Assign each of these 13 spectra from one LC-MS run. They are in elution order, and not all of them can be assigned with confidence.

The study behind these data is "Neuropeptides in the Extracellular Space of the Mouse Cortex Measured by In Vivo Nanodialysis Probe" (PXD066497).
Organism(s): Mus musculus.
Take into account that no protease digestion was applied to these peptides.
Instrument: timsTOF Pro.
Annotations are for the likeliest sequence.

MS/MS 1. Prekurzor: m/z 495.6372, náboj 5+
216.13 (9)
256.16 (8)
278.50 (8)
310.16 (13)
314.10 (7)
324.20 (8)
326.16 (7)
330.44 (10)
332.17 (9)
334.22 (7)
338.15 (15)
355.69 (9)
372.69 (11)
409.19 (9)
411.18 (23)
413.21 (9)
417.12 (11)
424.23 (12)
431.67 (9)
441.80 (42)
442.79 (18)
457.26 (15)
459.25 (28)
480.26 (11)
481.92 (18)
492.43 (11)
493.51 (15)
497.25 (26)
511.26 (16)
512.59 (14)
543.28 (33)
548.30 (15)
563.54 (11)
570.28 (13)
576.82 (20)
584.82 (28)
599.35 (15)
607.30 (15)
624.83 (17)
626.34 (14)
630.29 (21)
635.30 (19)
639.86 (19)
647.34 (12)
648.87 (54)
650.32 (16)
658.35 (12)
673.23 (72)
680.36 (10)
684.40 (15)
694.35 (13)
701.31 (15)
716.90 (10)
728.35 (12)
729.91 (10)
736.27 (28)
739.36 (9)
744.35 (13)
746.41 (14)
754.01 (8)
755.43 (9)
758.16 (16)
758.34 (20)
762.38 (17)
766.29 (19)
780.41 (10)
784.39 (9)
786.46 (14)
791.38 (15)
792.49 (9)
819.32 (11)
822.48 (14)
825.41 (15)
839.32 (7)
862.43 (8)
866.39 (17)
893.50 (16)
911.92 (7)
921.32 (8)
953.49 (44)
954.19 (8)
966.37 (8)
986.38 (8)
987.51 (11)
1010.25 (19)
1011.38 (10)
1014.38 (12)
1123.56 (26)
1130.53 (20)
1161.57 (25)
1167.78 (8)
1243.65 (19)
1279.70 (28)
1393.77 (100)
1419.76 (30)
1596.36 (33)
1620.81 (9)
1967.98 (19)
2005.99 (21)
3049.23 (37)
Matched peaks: 424.23 (y3 +NYK); 511.26 (y4 +S); 355.69 (y6++ +AK); 825.41 (y7 +D); 413.21 (y7++); 953.49 (y8 +K); 584.82 (y10++ +SK); 648.87 (y11++ +K); 1393.77 (y12 +P); 409.19 (b4); 736.27 (b7 +PDD); 966.37 (b9 +TE); 1279.70 (y11-NH3); 639.86 (y11-H2O++); 1620.81 (y14-NH3); 819.32 (b8-H2O); 338.15 (int(AEH)); 684.40 (int(PKSKKD))
Leading candidate: AAEHPDDTEDPKSKKDAKSNYK
Posterior probability: 90%
Elemental formula: C104H164N30O40
Neutral mass: 2473.150 Da
Order taken from the database: A1-H4, P5-D7, T8-E9, S13-K14, A17-K18, N20-K22

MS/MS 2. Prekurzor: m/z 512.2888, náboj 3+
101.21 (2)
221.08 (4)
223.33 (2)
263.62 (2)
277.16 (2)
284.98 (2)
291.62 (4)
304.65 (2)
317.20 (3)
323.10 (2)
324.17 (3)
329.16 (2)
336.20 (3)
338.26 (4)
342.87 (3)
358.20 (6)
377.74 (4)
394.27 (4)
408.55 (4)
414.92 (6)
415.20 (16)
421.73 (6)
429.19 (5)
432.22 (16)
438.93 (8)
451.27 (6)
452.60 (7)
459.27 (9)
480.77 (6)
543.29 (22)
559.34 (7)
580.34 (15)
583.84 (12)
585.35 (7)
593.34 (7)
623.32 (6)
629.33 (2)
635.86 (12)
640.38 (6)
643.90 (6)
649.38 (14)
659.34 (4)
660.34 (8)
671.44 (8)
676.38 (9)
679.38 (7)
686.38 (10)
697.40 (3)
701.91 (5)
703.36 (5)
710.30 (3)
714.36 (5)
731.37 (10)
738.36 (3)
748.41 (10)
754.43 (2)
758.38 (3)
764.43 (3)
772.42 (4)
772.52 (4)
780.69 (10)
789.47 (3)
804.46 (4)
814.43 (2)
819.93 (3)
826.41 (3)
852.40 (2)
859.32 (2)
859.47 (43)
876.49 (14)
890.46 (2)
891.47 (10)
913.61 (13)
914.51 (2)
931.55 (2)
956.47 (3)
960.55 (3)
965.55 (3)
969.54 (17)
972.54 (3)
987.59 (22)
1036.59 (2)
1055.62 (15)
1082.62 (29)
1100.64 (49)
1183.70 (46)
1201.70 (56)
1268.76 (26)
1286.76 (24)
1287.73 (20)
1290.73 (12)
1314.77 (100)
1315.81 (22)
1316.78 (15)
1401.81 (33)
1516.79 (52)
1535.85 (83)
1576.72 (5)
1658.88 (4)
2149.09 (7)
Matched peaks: 221.08 (y2 +SD); 676.38 (y6); 804.46 (y7 +K); 415.20 (b4); 543.29 (b5 +K); 731.37 (b7 +TS); 859.47 (b8 +K); 1100.64 (b10 +KI); 1201.70 (b11 +T); 1314.77 (b12 +I); 1401.81 (b13 +S); 580.34 (y11-H2O++); 714.36 (b7-NH3); 421.73 (b8-NH3++); 969.54 (b9-H2O); 1082.62 (b10-H2O); 1183.70 (b11-H2O); 649.38 (b12-NH3++)
Leading candidate: SRNGKTSKKITISD
Posterior probability: 99%
Elemental formula: C63H115N21O23
Neutral mass: 1533.845 Da
Order taken from the database: S1-G4, T6-S7, K9-I10

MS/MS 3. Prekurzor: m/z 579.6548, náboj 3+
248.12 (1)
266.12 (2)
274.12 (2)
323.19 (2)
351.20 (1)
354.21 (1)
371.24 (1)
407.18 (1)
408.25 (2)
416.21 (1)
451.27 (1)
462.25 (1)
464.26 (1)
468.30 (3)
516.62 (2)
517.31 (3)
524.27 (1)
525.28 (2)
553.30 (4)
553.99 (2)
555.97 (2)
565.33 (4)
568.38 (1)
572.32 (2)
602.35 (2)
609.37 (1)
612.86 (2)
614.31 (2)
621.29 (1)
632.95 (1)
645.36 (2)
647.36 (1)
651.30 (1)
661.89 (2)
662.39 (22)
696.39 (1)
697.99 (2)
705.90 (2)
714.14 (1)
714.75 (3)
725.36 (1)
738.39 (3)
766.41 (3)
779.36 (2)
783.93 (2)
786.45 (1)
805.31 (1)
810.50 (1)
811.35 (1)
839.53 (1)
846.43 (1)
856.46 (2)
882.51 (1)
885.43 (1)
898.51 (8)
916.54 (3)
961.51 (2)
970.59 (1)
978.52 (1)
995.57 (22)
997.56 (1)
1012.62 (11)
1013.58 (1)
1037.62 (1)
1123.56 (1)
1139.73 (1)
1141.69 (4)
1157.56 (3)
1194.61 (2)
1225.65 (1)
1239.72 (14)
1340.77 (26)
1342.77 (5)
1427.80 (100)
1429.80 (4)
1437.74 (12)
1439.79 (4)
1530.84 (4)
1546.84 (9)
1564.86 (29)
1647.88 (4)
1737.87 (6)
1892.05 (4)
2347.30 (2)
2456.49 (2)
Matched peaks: 371.24 (y3 +PVR); 468.30 (y4 +P); 662.39 (y6 +PP); 1012.62 (y9 +PPR); 1239.72 (y11 +VQ); 1340.77 (y12 +T); 1427.80 (y13 +S); 1564.86 (y14 +H); 555.97 (y15+++ +T); 725.36 (b7); 354.21 (y3-NH3); 451.27 (y4-NH3); 645.36 (y6-NH3); 323.19 (y6-NH3++); 898.51 (y8-NH3); 995.57 (y9-NH3); 661.89 (y12-H2O++); 705.90 (y13-NH3++); 1546.84 (y14-H2O); 1647.88 (y15-H2O); 416.21 (int(STVQ))
Leading candidate: ATHSTVQPPRPPPPVR
Posterior probability: 99%
Elemental formula: C77H125N25O21
Neutral mass: 1735.943 Da
Order taken from the database: V6-Q7, P8-R10, P14-R16

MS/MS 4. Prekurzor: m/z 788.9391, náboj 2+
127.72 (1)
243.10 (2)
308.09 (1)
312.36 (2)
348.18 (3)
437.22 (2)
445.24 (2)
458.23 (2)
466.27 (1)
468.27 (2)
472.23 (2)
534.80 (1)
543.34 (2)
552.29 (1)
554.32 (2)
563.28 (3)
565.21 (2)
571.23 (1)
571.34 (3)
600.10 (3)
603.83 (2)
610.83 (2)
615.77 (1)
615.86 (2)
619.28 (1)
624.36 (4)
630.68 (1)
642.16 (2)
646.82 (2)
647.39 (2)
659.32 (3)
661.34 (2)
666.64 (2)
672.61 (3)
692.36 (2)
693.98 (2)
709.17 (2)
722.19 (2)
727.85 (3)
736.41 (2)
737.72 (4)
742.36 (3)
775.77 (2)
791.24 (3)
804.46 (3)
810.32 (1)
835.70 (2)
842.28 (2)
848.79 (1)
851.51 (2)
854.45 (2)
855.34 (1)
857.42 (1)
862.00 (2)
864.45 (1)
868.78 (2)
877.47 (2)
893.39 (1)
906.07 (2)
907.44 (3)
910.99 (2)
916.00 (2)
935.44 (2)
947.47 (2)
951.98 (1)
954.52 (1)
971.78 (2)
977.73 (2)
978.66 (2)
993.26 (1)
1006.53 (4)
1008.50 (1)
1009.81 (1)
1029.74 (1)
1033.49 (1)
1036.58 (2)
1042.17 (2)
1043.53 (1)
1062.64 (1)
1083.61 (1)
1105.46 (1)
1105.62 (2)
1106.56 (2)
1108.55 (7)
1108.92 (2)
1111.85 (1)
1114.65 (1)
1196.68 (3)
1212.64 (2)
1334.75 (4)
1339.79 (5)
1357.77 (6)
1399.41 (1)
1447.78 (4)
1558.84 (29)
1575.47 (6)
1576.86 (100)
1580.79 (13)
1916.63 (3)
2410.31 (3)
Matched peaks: 348.18 (y3 +KNS); 563.28 (y5 +SQ); 804.46 (y7 +KI); 1006.53 (y9 +AM); 1105.62 (y10 +V); 603.83 (y11++ +T); 1334.75 (y12 +K); 571.34 (b5); 1357.77 (b12); 736.41 (b13++ +N); 458.23 (y4-H2O); 659.32 (y6-NH3); 554.32 (b5-NH3); 624.36 (b6-H2O); 1083.61 (b10-H2O); 1212.64 (b11-NH3); 1339.79 (b12-H2O); 1576.86 (precursor)
Leading candidate: ELKTVAMKISQKNS
Posterior probability: 90%
Elemental formula: C67H121N19O22S
Neutral mass: 1575.864 Da
Order taken from the database: E1-L2, A6-M7, K8-I9, S10-Q11

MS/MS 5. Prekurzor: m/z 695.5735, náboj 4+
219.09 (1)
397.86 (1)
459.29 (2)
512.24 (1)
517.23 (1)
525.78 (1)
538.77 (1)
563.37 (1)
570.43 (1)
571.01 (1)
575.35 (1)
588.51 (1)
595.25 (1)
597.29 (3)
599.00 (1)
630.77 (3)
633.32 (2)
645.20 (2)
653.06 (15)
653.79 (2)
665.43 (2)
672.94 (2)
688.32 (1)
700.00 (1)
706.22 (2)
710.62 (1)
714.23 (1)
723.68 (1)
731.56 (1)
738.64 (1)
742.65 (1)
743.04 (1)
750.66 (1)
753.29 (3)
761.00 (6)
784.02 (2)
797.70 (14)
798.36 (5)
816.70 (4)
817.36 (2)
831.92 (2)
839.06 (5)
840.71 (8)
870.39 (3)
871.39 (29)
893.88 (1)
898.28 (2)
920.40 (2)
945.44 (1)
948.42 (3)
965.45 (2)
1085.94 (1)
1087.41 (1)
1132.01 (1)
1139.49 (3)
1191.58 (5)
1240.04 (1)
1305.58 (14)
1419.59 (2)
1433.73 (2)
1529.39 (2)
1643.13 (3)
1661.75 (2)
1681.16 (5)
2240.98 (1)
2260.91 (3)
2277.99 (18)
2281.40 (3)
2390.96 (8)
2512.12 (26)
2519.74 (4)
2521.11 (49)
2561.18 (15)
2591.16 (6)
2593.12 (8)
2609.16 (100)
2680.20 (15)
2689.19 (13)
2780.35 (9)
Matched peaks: 948.42 (y8); 2512.12 (y21); 2609.16 (y22 +P); 870.39 (y22+++); 2680.20 (y23 +A); 816.70 (b21+++); 2561.18 (b22 +L); 2591.16 (y22-H2O)
Leading candidate: VAPPRPQTQDRDPEEDDRSEELEA
Posterior probability: 90%
Elemental formula: C113H179N35O47
Neutral mass: 2778.265 Da
Order taken from the database: P4-D16, D17-E21, E23-A24

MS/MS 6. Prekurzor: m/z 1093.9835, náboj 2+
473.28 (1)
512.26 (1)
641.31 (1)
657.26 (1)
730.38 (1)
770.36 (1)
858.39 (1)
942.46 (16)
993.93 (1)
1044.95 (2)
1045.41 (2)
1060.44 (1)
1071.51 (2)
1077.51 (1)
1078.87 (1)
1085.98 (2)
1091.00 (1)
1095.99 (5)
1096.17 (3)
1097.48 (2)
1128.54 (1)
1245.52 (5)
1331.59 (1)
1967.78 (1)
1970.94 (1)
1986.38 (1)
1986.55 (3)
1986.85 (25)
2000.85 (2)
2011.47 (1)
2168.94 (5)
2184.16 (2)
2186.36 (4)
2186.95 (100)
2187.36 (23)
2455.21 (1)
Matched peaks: 473.28 (y4); 730.38 (y6 +QE); 942.46 (y8 +PD); 1071.51 (y9 +E); 1986.85 (y18); 993.93 (y18++); 641.31 (b6); 770.36 (b7 +E); 1245.52 (b12); 2186.95 (precursor)
Leading candidate: VTPVDEESSDGEPDQEAVQR
Posterior probability: 90%
Elemental formula: C88H139N25O40
Neutral mass: 2185.952 Da
Order taken from the database: V1-T2, P3-E6, S8-G11, P13-D14, Q15-E16, A17-R20

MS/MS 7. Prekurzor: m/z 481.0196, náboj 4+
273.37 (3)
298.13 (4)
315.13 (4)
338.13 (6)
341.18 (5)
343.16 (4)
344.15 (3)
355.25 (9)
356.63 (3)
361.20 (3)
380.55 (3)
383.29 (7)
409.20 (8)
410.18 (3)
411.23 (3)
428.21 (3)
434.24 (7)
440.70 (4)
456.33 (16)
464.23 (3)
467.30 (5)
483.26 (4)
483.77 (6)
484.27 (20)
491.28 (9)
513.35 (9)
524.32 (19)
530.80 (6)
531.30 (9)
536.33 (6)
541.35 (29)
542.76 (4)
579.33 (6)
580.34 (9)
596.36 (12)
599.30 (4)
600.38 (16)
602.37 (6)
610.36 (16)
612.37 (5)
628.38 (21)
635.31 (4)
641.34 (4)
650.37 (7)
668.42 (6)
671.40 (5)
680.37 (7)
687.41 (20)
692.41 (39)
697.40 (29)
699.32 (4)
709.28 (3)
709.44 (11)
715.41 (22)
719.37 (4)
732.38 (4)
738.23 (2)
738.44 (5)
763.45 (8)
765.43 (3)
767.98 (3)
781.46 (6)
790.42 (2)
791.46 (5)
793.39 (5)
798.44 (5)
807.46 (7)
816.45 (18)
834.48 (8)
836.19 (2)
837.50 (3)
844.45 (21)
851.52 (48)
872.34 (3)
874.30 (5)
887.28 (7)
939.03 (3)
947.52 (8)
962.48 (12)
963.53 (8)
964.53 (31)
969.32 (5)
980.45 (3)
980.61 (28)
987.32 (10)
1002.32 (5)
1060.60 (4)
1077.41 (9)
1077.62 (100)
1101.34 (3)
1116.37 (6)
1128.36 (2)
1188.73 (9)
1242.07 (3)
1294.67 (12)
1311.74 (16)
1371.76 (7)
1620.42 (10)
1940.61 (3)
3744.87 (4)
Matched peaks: 709.44 (y6); 851.52 (y8 +AA); 1077.62 (y10 +PE); 719.37 (y14++); 541.35 (b5); 628.38 (b6 +S); 715.41 (b7 +S); 844.45 (b8 +E); 692.41 (y6-NH3); 763.45 (y7-NH3); 834.48 (y8-NH3); 963.53 (y9-NH3); 1060.60 (y10-NH3); 530.80 (y10-NH3++); 467.30 (b4-NH3); 524.32 (b5-NH3); 610.36 (b6-H2O); 697.40 (b7-H2O); 513.35 (a5); 600.38 (a6); 687.41 (a7)
Leading candidate: RILTGSSEPEAAPAPRRL
Posterior probability: 90%
Elemental formula: C82H141N27O26
Neutral mass: 1920.049 Da
Order taken from the database: R1-T4, P9-E10, P13-L18

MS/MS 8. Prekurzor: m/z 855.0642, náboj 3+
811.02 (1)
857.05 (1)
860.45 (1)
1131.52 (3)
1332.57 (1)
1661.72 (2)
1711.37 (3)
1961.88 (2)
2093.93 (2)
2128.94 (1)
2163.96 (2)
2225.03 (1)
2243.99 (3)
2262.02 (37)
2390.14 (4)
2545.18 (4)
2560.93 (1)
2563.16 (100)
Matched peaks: 860.45 (y7); 2093.93 (y18); 2262.02 (y20 +PA); 1131.52 (y20++); 2390.14 (y21 +K); 2243.99 (y20-H2O); 2563.16 (precursor)
Leading candidate: (+42.01)-MKPAMETAAEENTEQSQERKVN
Posterior probability: 60%
Alternatives: other (confidence 40%)
Neutral mass: 2562.171 Da

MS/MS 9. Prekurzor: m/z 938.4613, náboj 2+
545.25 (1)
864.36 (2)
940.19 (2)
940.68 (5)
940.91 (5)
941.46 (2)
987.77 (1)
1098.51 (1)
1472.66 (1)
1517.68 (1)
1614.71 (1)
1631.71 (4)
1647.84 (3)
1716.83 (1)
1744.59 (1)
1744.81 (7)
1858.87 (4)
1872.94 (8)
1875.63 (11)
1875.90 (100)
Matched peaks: 1647.84 (y18); 1098.51 (b12); 1517.68 (b17); 1631.71 (b18 +N); 1744.81 (b19 +L); 1614.71 (b18-NH3); 1875.90 (precursor)
Leading candidate: (+42.01)-ADRKANGGGASASSSGTNLL
Posterior probability: 90%
Elemental formula: C74H126N26O31
Neutral mass: 1874.908 Da
Order taken from the database: A1-D2, R3-A12, S13-T17

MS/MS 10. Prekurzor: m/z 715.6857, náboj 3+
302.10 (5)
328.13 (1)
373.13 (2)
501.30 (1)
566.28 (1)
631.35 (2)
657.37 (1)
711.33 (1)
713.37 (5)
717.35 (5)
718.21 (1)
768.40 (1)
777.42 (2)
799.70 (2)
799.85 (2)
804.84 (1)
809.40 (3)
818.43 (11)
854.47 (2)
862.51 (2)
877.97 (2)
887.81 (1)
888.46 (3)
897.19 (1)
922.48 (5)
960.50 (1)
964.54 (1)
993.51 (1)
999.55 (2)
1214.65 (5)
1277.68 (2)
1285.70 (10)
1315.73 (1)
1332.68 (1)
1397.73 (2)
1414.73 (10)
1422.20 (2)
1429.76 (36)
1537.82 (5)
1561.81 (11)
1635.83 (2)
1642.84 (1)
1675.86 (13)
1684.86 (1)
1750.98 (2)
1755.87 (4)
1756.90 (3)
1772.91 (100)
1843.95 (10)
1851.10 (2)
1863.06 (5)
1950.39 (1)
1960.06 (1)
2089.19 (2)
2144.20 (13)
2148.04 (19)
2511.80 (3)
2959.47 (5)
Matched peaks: 1214.65 (y10); 1285.70 (y11 +A); 1414.73 (y12 +E); 1561.81 (y13 +F); 1675.86 (y14 +N); 1772.91 (y15 +P); 1843.95 (y16 +A); 922.48 (y16++); 302.10 (b3 +GDE); 373.13 (b4 +A); 1397.73 (y12-NH3); 1755.87 (y15-NH3)
Leading candidate: GDEAPNFEANTTIGRIRFH
Posterior probability: 90%
Elemental formula: C93H141N29O30
Neutral mass: 2144.035 Da
Order taken from the database: G1-E3, N10-H19

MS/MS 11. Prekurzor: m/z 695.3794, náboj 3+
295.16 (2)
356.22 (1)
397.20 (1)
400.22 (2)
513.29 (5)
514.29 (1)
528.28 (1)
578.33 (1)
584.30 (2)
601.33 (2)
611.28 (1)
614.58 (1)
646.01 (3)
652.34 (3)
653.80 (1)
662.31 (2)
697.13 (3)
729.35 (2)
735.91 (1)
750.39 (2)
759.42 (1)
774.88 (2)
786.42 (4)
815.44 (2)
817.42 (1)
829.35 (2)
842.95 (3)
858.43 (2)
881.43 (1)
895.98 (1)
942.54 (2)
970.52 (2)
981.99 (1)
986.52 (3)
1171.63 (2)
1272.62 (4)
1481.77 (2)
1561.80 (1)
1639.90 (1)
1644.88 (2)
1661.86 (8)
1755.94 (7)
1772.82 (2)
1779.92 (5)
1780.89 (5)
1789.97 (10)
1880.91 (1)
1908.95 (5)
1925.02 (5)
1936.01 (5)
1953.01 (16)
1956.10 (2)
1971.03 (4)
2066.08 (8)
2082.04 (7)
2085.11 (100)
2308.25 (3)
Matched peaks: 295.16 (y2 +YI); 786.42 (y13++); 842.95 (y14++ +I); 1755.94 (y15 +A); 942.54 (y16++ +K); 400.22 (b4); 513.29 (b5 +I); 1272.62 (b12); 1661.86 (b15 +LLY); 1789.97 (b16 +K); 1953.01 (b17 +Y); 1481.77 (b14-NH3); 1644.88 (b15-NH3); 1936.01 (b17-NH3); 1925.02 (a17)
Leading candidate: (+42.01)-SAKAISEQTGKELLYKYI
Posterior probability: 90%
Elemental formula: C95H154N22O30
Neutral mass: 2083.116 Da
Order taken from the database: S1-A2, S6-E12, L13-Y15

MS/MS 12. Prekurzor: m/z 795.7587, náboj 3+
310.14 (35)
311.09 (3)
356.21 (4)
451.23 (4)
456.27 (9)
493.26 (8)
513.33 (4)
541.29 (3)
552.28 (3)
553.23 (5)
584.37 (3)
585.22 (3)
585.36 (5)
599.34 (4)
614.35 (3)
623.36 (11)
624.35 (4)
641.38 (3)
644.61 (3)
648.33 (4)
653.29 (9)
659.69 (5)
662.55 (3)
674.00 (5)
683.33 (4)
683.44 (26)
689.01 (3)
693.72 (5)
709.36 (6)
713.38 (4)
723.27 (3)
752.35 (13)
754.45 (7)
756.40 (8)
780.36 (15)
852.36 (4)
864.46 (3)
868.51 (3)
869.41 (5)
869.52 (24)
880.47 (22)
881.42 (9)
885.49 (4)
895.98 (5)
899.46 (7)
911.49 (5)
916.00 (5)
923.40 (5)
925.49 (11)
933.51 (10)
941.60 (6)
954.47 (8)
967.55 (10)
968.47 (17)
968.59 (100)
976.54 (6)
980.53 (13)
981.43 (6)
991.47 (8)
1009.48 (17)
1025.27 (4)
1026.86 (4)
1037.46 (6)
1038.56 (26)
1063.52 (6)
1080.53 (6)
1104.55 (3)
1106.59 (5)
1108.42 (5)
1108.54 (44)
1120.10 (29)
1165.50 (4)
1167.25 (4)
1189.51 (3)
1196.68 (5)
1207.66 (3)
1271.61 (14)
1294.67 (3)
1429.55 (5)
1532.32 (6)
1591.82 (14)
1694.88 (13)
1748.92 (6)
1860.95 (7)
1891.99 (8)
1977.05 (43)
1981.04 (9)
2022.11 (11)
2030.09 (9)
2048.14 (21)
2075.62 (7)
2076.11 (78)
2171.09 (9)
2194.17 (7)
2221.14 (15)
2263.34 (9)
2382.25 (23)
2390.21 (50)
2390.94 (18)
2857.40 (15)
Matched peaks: 310.14 (y2 +YQ); 456.27 (b4); 584.37 (b5 +K); 683.44 (b6 +V); 869.52 (b7 +W); 968.59 (b8 +V); 1196.68 (b10 +PM); 1977.05 (b16); 2076.11 (b17 +V); 1038.56 (b17++); 1120.10 (b18++ +Y); 916.00 (b15-H2O++); 980.53 (b16-NH3++); 2221.14 (b18-H2O); 2048.14 (a17); 552.28 (int(KPYY)); 653.29 (int(PYYTQ))
Leading candidate: TLIQKVWVPMKPYYTQVYQ
Posterior probability: 90%
Elemental formula: C115H173N25O28S
Neutral mass: 2384.254 Da
Order taken from the database: T1-Q4, P9-M10, K11-Q16

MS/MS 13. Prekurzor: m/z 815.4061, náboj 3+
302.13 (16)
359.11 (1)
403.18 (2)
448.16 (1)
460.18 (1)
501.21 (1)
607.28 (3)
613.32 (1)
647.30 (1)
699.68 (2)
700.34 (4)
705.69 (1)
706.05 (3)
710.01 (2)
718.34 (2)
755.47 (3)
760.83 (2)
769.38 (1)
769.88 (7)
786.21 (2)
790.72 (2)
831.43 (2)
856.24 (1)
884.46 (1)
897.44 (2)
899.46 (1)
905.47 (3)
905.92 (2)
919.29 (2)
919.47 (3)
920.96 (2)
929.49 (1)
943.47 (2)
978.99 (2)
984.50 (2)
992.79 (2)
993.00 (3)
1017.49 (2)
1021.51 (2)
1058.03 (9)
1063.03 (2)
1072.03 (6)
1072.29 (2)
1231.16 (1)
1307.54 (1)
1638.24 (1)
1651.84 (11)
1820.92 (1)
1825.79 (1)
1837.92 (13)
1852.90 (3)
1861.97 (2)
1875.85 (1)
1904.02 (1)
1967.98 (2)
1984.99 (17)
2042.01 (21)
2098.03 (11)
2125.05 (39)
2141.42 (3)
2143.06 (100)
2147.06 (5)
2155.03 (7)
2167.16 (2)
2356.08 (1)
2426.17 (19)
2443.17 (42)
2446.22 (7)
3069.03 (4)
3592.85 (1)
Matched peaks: 302.13 (y3 +PEG); 403.18 (y4 +T); 831.43 (b9); 1017.49 (b11 +AD); 769.88 (b15++); 1651.84 (b16 +I); 1837.92 (b17 +W); 919.47 (b17++); 1984.99 (b18 +F); 993.00 (b18++); 2042.01 (b19 +G); 1021.51 (b19++); 2143.06 (b20 +T); 1072.03 (b20++); 501.21 (b6-H2O); 700.34 (b8-H2O); 884.46 (b10-H2O); 1967.98 (b18-NH3); 2125.05 (b20-H2O); 1063.03 (b20-H2O++)
Leading candidate: SAMSAAKAIADHIRDIWFGTPEG
Posterior probability: 90%
Elemental formula: C108H166N30O33S
Neutral mass: 2443.196 Da
Order taken from the database: S1-I9, A10-D11, H12-D15, P21-G23